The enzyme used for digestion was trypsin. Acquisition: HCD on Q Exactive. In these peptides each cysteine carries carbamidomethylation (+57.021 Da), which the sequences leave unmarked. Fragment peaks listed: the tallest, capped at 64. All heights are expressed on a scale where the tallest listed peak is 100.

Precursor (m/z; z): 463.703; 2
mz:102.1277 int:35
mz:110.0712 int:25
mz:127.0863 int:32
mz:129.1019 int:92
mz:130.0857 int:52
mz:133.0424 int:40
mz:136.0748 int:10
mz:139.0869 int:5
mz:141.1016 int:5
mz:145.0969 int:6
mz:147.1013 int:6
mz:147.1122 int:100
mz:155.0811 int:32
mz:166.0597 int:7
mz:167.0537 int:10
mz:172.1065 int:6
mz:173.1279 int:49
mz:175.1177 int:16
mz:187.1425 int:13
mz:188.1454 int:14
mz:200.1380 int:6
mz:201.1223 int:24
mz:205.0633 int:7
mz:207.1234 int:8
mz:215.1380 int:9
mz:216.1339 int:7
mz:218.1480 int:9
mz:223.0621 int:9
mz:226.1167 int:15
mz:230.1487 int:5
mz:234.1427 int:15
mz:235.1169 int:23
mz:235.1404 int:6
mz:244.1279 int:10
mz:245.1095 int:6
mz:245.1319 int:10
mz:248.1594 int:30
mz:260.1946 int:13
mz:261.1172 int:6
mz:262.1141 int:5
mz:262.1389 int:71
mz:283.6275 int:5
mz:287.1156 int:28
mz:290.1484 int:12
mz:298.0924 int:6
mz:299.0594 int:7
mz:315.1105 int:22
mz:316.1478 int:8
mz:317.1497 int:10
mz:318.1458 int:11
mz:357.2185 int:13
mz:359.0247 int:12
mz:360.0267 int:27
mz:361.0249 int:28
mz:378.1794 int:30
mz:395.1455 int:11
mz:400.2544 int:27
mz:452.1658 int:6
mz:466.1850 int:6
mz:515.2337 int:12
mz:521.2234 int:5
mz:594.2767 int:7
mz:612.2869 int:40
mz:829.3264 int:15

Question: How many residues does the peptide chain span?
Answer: It contains 8 residues.

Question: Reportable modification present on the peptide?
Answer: Modifications to report: none.

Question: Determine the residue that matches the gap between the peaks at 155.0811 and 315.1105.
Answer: Here the gap is 160.0294, a match for cysteine (C) with carbamidomethylation with its residue mass of 160.0306.

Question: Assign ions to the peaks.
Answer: 147.1122 y1, 218.1480 y2, 378.1794 y3, 515.2337 y4, 612.2869 y5, 829.3264 y7, 155.0811 b2, 315.1105 b3, 129.1019 y1-H2O, 130.0857 y1-NH3, 200.1380 y2-H2O, 201.1223 y2-NH3, 127.0863 a2, 287.1156 a3, 395.1455 int CPH, 452.1658 int GCPH, 466.1850 int PHCA, 110.0712 imm(H), 133.0424 imm(C(cam))

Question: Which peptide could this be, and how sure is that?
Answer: PGCPHCAK
Assignment confidence: almost certain

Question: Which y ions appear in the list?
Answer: y1, y2, y3, y4, y5 and y7.

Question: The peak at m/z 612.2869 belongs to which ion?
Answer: Identity of m/z 612.2869: y5 - the last 5 residues (PHCAK), charge 1+.

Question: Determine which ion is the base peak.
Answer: At m/z 147.1122: y1, corresponding to the last residue (K), charge 1+.